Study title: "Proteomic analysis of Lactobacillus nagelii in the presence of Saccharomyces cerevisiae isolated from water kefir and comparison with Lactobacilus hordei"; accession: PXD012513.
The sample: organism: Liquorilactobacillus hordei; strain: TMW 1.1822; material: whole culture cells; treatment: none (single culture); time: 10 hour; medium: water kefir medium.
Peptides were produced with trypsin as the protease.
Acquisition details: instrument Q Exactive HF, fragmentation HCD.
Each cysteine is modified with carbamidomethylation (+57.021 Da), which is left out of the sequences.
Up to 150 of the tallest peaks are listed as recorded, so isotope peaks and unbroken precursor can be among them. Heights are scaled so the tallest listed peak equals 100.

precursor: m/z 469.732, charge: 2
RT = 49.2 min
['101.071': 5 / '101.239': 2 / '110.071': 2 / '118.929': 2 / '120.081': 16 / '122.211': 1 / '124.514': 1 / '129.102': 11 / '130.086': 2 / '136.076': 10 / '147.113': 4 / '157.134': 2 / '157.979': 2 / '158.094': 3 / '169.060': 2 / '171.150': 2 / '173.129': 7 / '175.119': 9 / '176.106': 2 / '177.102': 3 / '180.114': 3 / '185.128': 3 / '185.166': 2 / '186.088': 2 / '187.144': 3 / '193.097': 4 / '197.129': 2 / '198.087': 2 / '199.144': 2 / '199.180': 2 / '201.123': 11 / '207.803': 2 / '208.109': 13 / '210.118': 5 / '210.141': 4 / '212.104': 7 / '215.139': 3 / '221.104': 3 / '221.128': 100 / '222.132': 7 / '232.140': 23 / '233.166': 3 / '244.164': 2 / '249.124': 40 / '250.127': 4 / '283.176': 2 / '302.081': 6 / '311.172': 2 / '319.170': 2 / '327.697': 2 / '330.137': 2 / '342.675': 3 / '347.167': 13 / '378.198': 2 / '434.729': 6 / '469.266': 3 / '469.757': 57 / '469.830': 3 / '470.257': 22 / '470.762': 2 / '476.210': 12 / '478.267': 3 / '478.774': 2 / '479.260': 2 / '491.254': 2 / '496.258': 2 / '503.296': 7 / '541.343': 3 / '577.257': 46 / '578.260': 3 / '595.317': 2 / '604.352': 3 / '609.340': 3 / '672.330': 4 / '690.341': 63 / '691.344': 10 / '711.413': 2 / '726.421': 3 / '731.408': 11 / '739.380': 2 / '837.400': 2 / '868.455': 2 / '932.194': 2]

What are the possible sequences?
TFLTEN[+0.9840]GR - 0.99

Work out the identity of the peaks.
221.13 a(2), 690.34 y(6), 577.26 y(5), 249.12 b(2), 232.14 y(2), 120.08 F immonium, 347.17 y(3), 476.21 y(4), 691.34 y(6) isotope, 175.12 y(1), 222.13 a(2) isotope, 250.13 b(2) isotope, 672.33 y(6)-H2O, 158.09 y(1)-NH3, 215.14 int. LT, 578.26 y(5) isotope, 187.14 int. LT-CO, 197.13 int. LT-H2O, 330.14 y(3)-NH3

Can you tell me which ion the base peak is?
What appears at m/z 221.128 is a(2), namely the first 2 residues (TF), charge 1+, minus CO.

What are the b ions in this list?
b2.

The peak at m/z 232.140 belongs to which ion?
m/z 232.140 is assigned as y(2), that is, the last 2 residues (GR), charge 1+.